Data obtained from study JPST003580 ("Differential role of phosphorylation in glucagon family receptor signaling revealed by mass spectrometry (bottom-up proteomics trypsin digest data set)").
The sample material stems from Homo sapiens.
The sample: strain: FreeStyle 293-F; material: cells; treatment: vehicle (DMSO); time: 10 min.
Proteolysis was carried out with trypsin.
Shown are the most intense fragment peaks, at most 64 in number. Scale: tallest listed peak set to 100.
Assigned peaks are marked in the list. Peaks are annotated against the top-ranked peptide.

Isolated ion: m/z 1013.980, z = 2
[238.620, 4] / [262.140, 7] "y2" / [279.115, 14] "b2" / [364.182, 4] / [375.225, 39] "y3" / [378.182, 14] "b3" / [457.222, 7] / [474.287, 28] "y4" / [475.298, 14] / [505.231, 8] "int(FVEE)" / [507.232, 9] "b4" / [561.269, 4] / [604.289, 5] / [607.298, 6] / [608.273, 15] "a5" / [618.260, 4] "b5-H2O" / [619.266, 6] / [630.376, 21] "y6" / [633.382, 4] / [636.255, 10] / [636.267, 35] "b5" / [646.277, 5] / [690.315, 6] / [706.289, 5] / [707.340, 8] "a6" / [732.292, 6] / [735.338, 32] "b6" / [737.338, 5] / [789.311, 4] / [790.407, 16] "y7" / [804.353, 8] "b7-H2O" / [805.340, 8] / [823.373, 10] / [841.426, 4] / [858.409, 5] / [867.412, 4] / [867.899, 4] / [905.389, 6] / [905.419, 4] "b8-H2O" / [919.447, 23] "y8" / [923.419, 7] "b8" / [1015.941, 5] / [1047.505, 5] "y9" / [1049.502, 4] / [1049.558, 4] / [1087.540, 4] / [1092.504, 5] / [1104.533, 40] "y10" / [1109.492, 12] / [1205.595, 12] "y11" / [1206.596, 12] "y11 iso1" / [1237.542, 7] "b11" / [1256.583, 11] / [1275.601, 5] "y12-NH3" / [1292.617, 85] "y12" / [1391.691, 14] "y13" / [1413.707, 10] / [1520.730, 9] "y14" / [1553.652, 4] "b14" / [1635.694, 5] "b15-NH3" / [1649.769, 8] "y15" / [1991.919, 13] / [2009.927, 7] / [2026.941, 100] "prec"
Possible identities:
1. MFVEEVSTGQEC[+57.0215]GVVLDK: near certain
Molecular formula: C86H139N21O31S2
Calculated mass: 2025.9387 Da
Matched intensity: 74%
Bond coverage: 14 of 17
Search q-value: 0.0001
Source protein: Alanine--tRNA ligase, cytoplasmic (AARS1, P49588)
Residues: 514-531
Organism: Homo sapiens
Stretches of unproven order: M1-F2, G13-V14, D17-K18